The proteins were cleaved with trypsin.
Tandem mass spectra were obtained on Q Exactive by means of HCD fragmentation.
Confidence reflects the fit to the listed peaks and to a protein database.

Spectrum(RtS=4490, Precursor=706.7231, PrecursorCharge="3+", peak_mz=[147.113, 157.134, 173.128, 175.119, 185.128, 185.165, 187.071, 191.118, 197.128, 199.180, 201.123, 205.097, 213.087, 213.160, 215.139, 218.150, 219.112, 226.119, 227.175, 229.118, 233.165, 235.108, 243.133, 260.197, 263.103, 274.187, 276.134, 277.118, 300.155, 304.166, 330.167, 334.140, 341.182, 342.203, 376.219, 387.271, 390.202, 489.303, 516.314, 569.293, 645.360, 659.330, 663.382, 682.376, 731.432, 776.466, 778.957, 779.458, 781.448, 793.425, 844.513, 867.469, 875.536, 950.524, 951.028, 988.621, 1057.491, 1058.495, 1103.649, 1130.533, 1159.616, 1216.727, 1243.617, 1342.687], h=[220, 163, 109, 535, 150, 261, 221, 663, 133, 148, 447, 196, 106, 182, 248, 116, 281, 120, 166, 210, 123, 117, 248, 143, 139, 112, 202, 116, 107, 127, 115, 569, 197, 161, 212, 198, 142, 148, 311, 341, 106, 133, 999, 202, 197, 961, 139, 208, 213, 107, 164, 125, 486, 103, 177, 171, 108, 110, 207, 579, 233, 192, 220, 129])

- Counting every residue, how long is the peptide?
  Number of residues: 18.

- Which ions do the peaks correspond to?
  175.119,y1+
274.187,y2+
387.271,y3+
516.314,y4+
663.382,y5+
776.466,y6+
875.536,y7+
988.621,y8+
1103.649,y9+
1216.727,y10+
778.957,y13++
950.524,y16++
219.112,b2+
334.140,b3+
1130.533,b10+
1243.617,b11+
1342.687,b12+
191.118,a2+
185.165,IV-CO internal
201.123,DI-CO internal
213.087,DP internal
213.160,IV internal
215.139,Q[Deamidated]L-CO internal
229.118,DI internal
235.108,FD-CO internal
243.133,Q[Deamidated]L internal
263.103,FD internal
277.118,FQ[Deamidated] internal
341.182,PDK internal
342.203,LDI internal
390.202,IFQ[Deamidated] internal
569.293,PDKLD internal
682.376,PDKLDI internal
779.458,y13++ iso1
951.028,y16++ iso1

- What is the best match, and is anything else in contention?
    AFDIDPDKLDIVIFQ[Deamidated]LVR, very strong

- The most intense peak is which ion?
  m/z 663.382 represents y5+, namely the last 5 residues (FQLVR), charge 1+.

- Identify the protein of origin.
  Arginine--tRNA ligase (argS, A3DGS4, Acetivibrio thermocellus), residues 363 to 380.

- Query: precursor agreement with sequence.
  The deviation from the calculated m/z of 706.7209 is +3.1 ppm.

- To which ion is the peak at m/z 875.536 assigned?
  m/z 875.536: y7+, the last 7 residues (VIFQLVR), charge 1+.